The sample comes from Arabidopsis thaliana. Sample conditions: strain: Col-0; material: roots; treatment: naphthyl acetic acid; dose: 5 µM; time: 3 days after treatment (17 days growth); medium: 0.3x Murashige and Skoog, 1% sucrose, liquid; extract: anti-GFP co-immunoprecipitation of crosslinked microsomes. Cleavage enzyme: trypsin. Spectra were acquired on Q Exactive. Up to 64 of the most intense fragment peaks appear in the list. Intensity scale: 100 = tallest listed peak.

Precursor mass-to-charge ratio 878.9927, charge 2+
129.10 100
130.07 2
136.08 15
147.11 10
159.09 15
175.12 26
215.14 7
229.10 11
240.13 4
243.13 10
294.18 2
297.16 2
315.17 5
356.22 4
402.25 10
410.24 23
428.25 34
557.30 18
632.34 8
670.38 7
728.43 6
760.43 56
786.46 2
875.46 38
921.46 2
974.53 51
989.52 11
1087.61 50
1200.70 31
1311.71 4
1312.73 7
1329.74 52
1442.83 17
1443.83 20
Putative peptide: GEKIELLVDKTENLR (confidence 0.99)
Precursor error: -1.3 ppm; Intensity explained: 72%; Bond coverage: 10 of 14; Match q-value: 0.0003; Order not fixed by the main ion series: G1-K3, T11-E12, N13-L14
Explained peaks: 175.12 y1; 402.25 y3; 632.34 y5; 760.43 y6; 875.46 y7; 974.53 y8; 1087.61 y9; 1200.70 y10; 1329.74 y11; 1442.83 y12; 315.17 b3; 428.25 b4; 557.30 b5; 670.38 b6; 1312.73 y11-NH3; 297.16 b3-H2O; 410.24 b4-H2O; 215.14 int. IE-CO; 243.13 int. IE; 356.22 int. IEL; 1443.83 y12 13C